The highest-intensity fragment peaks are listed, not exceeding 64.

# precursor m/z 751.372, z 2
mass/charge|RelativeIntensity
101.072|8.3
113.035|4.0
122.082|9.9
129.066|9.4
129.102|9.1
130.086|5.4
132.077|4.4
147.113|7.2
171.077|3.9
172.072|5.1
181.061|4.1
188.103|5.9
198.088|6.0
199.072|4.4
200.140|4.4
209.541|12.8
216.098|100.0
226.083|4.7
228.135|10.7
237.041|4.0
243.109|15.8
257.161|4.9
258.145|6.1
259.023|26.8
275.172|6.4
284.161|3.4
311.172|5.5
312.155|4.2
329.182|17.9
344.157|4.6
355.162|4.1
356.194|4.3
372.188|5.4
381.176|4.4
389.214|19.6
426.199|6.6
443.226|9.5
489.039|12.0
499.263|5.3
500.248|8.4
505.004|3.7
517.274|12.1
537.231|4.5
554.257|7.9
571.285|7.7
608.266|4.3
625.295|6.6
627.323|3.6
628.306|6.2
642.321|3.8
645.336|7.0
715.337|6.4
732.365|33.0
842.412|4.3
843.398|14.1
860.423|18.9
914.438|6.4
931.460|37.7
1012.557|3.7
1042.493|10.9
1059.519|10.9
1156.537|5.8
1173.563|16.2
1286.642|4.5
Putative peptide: TNLNQAQSQQNQK (confidence 0.99)
Formula: C59H100N22O24 | Calculated monoisotopic mass: 1500.7281 Da | Backbone bonds with an ion: 11 of 12 | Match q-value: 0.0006 | Neutral mass: 1500.729 Da | Residues the ladder does not order: T1-N2
Assignments: 216.098: b2, 931.460: y8, 732.365: y6, 389.214: y3, 860.423: y7, 329.182: b3, 1173.563: y10, 243.109: internal-NQ, 843.398: y7-NH3, 517.274: y4, 1059.519: y9, 1042.493: y9-NH3, 228.135: internal-NL, 443.226: b4, 129.102: y1-H2O, 500.248: y4-NH3, 101.072: immonium Q, 554.257: b5-NH3, 571.285: b5, 147.113: y1, 645.336: y5, 426.199: b4-NH3, 625.295: b6-NH3, 715.337: y6-NH3, 275.172: y2, 914.438: y8-NH3, 628.306: y5-NH3, 258.145: y2-NH3, 198.088: b2-H2O, 188.103: a2, 1156.537: y10-NH3, 311.172: b3-H2O, 130.086: y1-NH3, 372.188: y3-NH3, 499.263: y4-H2O, 257.161: y2-H2O, 344.157: internal-QSQ, 1286.642: y11, 200.140: internal-NL-CO, 199.072: b2-NH3, 842.412: y7-H2O, 356.194: internal-LNQ, 312.155: b3-NH3, 642.321: b6

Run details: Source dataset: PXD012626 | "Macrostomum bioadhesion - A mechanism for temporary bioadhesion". The sample comes from Macrostomum lignano. Experimental condition: strain: DV1. The sample was digested using trypsin. The peptide ions were fragmented by HCD; the mass spectrometer was Q Exactive.